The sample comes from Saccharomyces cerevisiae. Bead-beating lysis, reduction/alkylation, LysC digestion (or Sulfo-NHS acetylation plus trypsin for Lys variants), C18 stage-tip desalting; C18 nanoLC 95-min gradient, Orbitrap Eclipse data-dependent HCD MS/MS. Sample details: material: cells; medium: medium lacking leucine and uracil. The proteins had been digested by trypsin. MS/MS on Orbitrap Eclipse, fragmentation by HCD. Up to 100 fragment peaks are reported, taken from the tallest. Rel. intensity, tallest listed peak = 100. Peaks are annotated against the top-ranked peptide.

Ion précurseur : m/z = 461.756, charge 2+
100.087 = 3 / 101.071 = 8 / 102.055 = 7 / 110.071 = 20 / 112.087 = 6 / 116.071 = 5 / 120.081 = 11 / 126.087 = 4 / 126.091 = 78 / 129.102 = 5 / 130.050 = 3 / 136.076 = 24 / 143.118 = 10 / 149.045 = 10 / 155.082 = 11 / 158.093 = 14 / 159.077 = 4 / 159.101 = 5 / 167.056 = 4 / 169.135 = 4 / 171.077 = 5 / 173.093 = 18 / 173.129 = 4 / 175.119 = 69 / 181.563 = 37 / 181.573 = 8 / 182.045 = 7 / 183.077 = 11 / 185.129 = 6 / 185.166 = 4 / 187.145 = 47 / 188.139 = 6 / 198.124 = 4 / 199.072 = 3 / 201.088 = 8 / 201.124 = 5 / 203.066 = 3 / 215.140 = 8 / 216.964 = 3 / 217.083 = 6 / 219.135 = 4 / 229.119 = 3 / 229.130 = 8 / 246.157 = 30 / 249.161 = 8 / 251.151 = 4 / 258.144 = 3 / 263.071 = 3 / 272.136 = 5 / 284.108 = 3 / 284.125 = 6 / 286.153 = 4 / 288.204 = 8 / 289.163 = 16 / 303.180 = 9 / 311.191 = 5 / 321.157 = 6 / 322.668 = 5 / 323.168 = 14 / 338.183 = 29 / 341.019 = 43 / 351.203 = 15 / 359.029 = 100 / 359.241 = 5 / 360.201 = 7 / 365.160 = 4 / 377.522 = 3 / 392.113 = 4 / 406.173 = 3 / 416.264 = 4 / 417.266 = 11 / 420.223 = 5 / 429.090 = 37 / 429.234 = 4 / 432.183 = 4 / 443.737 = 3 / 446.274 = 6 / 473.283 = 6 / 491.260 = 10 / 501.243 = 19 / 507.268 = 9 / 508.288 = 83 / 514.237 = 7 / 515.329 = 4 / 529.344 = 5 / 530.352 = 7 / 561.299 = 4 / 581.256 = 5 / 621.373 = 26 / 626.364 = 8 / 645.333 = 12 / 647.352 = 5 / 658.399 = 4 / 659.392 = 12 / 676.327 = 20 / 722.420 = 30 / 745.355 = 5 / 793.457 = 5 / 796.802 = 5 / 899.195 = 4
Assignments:
175.119 y1 +R
338.183 y2 +Y
508.288 y3 +K(+42.01)
621.373 y4 +I
311.191 y4++
722.420 y5 +T
793.457 y6 +A
201.088 b2 +EA
158.093 y1-NH3
321.157 y2-NH3
491.260 y3-NH3
183.077 b2-H2O
284.125 b3-H2O
102.055 a1
173.093 a2
112.087 imm. R-NH3
126.091 imm. K(ac)-NH3
136.076 imm. Y
143.118 imm. K(ac)
Peptide call: EATIK(+42.01)YR (confident, 99%)
PTMs: acetylation on K5
Molecular formula: C41H67N11O13
Matched intensity: 36%
Bond coverage: 6 of 6
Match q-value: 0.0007
Protein's organism: Saccharomyces cerevisiae
Observed mass: 921.497 Da